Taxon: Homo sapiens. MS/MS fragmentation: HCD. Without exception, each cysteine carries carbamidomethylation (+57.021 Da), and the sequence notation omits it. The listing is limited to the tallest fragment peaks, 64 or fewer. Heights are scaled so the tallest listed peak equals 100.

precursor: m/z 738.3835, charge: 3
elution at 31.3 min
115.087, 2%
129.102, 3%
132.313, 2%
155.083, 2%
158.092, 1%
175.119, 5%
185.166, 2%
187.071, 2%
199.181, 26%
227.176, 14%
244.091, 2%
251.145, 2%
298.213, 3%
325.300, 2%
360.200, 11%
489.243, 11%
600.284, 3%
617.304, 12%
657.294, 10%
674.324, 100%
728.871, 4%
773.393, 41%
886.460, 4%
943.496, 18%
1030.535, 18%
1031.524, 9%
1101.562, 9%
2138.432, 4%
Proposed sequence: [Acetyl]-GLDESGLAKQAASGLVGQENAR
Match probability: 0.90
Close rivals: none in contention
Modifications: acetylation on the N-terminus | Formula: C91H153N29O35 | Calculated mass: 2212.1084 Da | Matched intensity: 75% | Bonds covered: 9 of 21 | Protein match: RuvB-like 1 (RUVBL1, Q9Y265) | Residues: 25-46 | Organism: Homo sapiens | Residues the ladder does not order: G1-A11, G14-L15, N20-A21
Labelled peaks: 175.12 (y(1)), 360.20 (y(3)), 489.24 (y(4)), 617.30 (y(5)), 674.32 (y(6)), 773.39 (y(7)), 943.50 (y(9)), 1030.54 (y(10)), 1101.56 (y(11)), 158.09 (y(1)-NH3), 600.28 (y(5)-NH3), 657.29 (y(6)-NH3)